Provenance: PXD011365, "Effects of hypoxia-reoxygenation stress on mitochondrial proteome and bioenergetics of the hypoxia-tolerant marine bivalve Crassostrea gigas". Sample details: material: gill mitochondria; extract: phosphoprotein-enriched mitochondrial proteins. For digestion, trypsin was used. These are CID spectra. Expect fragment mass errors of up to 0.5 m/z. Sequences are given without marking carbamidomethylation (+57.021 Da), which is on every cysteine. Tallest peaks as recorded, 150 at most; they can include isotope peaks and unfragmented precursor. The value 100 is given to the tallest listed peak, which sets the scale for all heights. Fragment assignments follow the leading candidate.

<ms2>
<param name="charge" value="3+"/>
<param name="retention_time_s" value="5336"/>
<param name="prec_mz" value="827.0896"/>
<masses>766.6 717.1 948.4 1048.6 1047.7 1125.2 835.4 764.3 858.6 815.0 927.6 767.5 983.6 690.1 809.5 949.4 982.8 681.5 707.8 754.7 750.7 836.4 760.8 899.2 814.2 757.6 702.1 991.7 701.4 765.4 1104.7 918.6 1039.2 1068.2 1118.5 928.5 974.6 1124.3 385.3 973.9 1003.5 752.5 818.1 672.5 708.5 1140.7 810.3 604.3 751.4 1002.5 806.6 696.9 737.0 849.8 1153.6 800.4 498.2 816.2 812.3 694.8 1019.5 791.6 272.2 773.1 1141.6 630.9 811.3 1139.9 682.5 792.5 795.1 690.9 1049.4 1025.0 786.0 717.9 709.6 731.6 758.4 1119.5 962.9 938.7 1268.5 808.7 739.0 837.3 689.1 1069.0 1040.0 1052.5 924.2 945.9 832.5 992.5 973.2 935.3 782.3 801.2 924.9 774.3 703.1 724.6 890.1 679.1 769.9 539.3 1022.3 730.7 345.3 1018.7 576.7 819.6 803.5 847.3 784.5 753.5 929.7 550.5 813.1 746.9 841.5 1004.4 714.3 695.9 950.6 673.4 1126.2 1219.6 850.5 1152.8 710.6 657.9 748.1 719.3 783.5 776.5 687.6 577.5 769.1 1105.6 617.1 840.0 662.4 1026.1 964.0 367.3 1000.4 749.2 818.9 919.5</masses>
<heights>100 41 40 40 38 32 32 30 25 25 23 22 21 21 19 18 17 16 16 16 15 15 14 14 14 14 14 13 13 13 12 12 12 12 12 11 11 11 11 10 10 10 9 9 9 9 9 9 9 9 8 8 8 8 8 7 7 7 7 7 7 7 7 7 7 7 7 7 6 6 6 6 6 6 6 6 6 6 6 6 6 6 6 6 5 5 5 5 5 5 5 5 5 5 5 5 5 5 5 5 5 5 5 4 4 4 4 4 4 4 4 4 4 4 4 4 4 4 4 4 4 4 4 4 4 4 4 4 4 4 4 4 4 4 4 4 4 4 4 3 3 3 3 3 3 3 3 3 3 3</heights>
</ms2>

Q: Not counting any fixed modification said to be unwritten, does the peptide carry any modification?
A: No.

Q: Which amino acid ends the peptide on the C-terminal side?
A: Arginine, symbol R.

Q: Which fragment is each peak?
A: 766.6 [b15++] | 717.1 [b14++] | 948.4 [y8] | 1047.7 [y9] | 835.4 [y7] | 764.3 [y6] | 858.6 [b17++] | 927.6 [y17++] | 949.4 [y8 iso1] | 681.5 [b13++] | 707.8 [b14-H2O++] | 836.4 [y7 iso1] | 899.2 [y16++] | 757.6 [b15-H2O++] | 991.7 [y18++] | 765.4 [y6 iso1] | 1104.7 [y20++] | 918.6 [y17-H2O++ or b9-NH3] | 1068.2 [b20++] | 1118.5 [y10] | 385.3 [b4] | 672.5 [b13-H2O++] | 604.3 [y5] | 272.2 [b3] | 1119.5 [y10 iso1] | 345.3 [y3] | 1219.6 [y11]

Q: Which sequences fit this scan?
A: SLAILQGDHTSHTAVIACCVIGR
How sure: confident

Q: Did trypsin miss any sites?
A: Zero missed sites.

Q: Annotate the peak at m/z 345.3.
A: Peak m/z 345.3 -> y3: the last 3 residues (IGR), charge 1+.

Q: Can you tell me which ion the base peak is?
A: The peak at m/z 766.6 comes from b15++, that is, the first 15 residues (SLAILQGDHTSHTAV), charge 2+.

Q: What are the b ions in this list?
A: b3, b4, b13, b14, b15, b17 and b20.